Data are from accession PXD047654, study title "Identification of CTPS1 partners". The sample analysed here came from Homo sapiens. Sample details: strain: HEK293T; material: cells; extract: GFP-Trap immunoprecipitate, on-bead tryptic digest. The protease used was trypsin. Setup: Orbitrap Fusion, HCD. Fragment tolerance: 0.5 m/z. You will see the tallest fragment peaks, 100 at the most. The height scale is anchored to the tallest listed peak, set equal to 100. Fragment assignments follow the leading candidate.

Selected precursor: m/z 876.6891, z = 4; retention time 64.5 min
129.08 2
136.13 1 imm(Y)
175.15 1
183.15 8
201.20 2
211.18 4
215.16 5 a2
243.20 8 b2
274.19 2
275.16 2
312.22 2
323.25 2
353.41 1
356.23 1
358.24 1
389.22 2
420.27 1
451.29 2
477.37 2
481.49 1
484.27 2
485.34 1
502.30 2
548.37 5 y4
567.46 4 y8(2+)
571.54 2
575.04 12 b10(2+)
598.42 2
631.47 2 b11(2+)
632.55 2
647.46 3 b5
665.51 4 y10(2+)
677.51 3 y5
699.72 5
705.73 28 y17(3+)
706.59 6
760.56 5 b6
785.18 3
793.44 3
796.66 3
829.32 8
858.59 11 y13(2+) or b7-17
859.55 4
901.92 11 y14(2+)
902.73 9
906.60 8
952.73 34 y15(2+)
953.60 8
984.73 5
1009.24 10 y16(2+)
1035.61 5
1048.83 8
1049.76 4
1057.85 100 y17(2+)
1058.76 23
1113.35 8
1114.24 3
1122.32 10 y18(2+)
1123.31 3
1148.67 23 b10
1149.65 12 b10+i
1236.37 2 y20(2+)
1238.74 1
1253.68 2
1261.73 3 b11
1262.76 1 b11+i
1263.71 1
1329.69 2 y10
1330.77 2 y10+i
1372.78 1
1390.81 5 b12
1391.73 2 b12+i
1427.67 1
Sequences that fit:
#1 LEIKYIDSADLEPITSQEEPVRYHEAW(+15.99)QK | fair